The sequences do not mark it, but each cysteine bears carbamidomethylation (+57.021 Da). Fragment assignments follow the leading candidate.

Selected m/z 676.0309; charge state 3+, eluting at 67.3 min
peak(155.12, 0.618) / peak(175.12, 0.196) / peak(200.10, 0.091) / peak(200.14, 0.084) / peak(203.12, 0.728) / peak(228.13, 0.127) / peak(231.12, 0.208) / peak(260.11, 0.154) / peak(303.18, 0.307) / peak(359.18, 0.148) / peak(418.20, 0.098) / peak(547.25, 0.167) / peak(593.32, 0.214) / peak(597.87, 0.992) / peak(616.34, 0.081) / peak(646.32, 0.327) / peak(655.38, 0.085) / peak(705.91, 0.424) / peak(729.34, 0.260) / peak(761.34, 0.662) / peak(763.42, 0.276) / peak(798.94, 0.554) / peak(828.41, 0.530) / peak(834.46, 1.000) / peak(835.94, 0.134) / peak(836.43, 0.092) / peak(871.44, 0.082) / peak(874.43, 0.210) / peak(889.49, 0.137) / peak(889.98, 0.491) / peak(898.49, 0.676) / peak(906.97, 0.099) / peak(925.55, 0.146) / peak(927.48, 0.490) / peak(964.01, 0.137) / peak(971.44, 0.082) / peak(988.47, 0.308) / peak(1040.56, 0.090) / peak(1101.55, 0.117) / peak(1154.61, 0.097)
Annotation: 175.12 -> y1, 200.10 -> int(QA), 203.12 -> a2, 231.12 -> b2, 260.11 -> int(MQ), 303.18 -> y2, 359.18 -> b3, 597.87 -> y10(2+), 616.34 -> y5, 655.38 -> y11(2+), 705.91 -> y12(2+), 763.42 -> y13(2+), 798.94 -> y14(2+), 834.46 -> y15(2+), 889.49 -> y16-18(2+), 889.98 -> y16-17(2+), 898.49 -> y16(2+), 925.55 -> y8, 964.01 -> y17(2+)
Suggested sequence: VMQAADTDIRPLVALEQR, 99%
Monoisotopic mass: 2025.0677 Da; Explained intensity: 58%; Bonds covered: 12 of 17; Protein's organism: Myxococcus xanthus

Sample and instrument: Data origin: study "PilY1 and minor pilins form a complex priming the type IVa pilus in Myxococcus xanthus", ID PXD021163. Biological source: Myxococcus xanthus DK 1622. The sample: strain: DK1622 derivative. Digestion protease: trypsin. What were the spectra measured on? Q Exactive.